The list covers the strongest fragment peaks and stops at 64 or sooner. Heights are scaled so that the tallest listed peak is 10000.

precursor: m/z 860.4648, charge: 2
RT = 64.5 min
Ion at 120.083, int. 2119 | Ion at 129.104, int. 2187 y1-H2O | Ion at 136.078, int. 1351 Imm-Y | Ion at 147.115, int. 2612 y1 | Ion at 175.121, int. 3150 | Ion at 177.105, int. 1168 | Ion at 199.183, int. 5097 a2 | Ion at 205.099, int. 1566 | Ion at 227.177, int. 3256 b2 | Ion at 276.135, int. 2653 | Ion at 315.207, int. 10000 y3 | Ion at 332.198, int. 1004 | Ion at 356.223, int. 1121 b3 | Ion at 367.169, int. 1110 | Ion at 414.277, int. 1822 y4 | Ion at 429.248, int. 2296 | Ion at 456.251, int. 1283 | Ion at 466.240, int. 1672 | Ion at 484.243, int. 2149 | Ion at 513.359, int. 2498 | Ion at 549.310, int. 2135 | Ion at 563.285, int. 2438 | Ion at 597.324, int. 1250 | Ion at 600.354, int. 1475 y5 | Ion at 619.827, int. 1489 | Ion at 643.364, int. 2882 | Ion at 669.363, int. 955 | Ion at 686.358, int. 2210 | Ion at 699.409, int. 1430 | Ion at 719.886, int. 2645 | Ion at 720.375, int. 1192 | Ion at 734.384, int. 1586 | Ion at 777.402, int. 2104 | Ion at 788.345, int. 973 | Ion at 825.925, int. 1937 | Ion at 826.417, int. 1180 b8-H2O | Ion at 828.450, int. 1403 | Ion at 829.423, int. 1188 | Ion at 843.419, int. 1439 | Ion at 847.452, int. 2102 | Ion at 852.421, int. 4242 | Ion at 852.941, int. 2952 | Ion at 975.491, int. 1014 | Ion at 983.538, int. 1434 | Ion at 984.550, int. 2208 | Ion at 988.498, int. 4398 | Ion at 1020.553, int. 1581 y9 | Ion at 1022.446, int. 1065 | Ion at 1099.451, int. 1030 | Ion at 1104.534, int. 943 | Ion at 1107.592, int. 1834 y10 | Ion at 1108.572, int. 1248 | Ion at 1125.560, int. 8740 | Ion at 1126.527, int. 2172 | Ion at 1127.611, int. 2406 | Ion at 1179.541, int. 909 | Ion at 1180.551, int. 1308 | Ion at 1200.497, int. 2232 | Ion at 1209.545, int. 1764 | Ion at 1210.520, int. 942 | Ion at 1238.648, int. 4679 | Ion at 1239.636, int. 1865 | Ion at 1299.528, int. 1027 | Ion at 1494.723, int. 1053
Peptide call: IIEEQSGSYIWVPAK (very strong, 99%)
Molecular formula: C80H122N18O24; Monoisotopic mass: 1718.8879 Da; Matched intensity: 24%; Cleavages seen: 8 of 14; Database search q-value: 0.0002; Protein match: Disks large homolog 1 (DLG1, Q12959); Location: 887-901; Species: Homo sapiens; Order taken from the database: E4-Q5, G7-I10, P13-A14

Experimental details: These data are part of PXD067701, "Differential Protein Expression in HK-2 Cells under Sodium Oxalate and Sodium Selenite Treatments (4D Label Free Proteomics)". The sample comes from Homo sapiens. Sample conditions: strain: HK-2; material: cells. The proteins underwent trypsin digestion. Instrument: Q Exactive (fragmentation by HCD).